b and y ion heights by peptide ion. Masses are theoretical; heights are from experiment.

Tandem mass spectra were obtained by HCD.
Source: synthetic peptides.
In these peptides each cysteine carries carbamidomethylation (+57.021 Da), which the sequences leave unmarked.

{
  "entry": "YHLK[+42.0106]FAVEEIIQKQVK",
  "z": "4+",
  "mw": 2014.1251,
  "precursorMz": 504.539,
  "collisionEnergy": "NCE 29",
  "peakList": [[147.113, 120, "y1"], [246.181, 60, "y2"], [292.663, 120, "b4++"], [301.130, 230, "b2"], [366.197, 70, "b5++"], [372.242, 70, "y6++"], [374.240, 60, "y3"], [401.716, 130, "b6++"], [405.243, 70, "y10+++"], [414.214, 160, "b3"], [428.784, 120, "y7++"], [493.306, 250, "y8++"], [502.335, 120, "y4"], [557.827, 849, "y9++"], [584.319, 699, "b4"], [607.361, 999, "y10++"], [630.393, 180, "y5"], [642.880, 470, "y11++"], [716.414, 130, "y12++"], [731.388, 480, "b5"], [743.477, 300, "y6"], [802.425, 340, "b6"], [856.561, 110, "y7"], [901.493, 10, "b7"], [985.604, 130, "y8"], [1114.647, 60, "y9"]]
}

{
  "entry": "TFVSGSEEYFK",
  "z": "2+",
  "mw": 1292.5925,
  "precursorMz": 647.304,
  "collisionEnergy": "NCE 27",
  "peakList": [[147.113, 20, "y1"], [249.123, 999, "b2"], [294.181, 50, "y2"], [348.192, 120, "b3"], [435.224, 30, "b4"], [457.245, 60, "y3"], [523.245, 40, "y9++"], [586.287, 40, "y4"], [715.330, 20, "y5"], [802.362, 50, "y6"], [859.383, 230, "y7"], [946.415, 769, "y8"], [1045.484, 639, "y9"]]
}

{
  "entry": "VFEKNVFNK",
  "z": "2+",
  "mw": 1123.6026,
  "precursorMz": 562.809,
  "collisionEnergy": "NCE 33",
  "peakList": [[147.113, 801, "y1"], [247.144, 483, "b2"], [254.150, 99, "y4++"], [261.156, 472, "y2"], [311.171, 55, "y5++"], [375.219, 110, "y6++"], [376.187, 66, "b3"], [408.224, 362, "y3"], [439.740, 99, "y7++"], [504.282, 143, "b4"], [507.293, 187, "y4"], [513.274, 801, "y8++"], [618.325, 395, "b5"], [621.336, 571, "y5"], [717.393, 176, "b6"], [749.430, 549, "y6"], [864.461, 110, "b7"], [878.473, 999, "y7"], [978.504, 77, "b8"], [1025.542, 384, "y8"]]
}